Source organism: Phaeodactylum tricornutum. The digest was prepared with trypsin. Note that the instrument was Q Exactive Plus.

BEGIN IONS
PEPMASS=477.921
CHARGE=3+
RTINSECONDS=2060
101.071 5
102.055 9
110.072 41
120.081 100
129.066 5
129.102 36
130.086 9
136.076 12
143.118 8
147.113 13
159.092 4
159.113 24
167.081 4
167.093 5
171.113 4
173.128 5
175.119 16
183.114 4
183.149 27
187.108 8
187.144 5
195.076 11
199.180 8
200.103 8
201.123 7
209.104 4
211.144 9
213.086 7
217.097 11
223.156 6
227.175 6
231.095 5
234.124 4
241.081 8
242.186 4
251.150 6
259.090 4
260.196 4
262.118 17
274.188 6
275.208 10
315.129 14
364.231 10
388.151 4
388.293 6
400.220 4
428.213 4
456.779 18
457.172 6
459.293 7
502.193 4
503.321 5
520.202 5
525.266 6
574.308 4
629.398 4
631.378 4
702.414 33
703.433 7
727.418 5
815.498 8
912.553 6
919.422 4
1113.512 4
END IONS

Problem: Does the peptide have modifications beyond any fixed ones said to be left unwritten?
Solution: None.

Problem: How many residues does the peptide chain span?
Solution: 12 residues long.

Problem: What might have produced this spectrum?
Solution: EEFNPIAQDIKK - 0.99

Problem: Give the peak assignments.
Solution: 101.071 [imm(Q)], 102.055 [a1+], 120.081 [imm(F)], 129.102 [y1-H2O+], 130.086 [y1-NH3+], 147.113 [y1+], 231.095 [a2+], 241.081 [b2-H2O+], 259.090 [b2+], 275.208 [y2+], 315.129 [int(AQD)], 388.151 [b3-H2O+], 388.293 [y3+], 428.213 [int(IAQD)], 456.779 [y8++], 502.193 [b4-H2O+], 503.321 [y4+], 520.202 [b4+], 525.266 [int(PIAQD)], 631.378 [y5+], 702.414 [y6+], 815.498 [y7+], 912.553 [y8+]

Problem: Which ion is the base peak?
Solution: The m/z 120.081 peak is imm(F), meaning the immonium ion of phenylalanine.